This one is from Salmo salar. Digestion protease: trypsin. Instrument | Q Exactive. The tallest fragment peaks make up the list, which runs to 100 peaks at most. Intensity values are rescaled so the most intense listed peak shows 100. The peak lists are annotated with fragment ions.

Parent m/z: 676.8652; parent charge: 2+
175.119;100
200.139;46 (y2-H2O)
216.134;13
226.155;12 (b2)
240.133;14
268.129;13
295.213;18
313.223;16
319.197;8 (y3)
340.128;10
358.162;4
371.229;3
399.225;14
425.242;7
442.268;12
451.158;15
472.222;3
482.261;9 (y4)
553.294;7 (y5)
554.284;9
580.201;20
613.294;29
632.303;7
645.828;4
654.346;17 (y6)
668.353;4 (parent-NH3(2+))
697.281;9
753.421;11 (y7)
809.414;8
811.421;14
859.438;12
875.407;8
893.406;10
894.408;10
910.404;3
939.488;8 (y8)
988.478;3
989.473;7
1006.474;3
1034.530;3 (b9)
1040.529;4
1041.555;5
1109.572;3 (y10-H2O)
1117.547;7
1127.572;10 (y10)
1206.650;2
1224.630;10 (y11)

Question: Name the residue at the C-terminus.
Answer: Lysine (K).

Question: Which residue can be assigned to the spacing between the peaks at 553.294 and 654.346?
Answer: The spacing comes out at 101.052. That corresponds to threonine (T), residue mass 101.048.

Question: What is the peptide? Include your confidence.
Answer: KPSTWVTAYTAK [very strong, 99%]

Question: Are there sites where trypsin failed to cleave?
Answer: No missed sites.

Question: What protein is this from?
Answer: Complement C3 (LOC106569365, A0A1S3LZ12), residues 1058 to 1069.

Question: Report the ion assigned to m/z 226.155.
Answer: The m/z 226.155 peak is b2, meaning the first 2 residues (KP), charge 1+.

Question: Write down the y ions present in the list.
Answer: y3, y4, y5, y6, y7, y8, y10 and y11.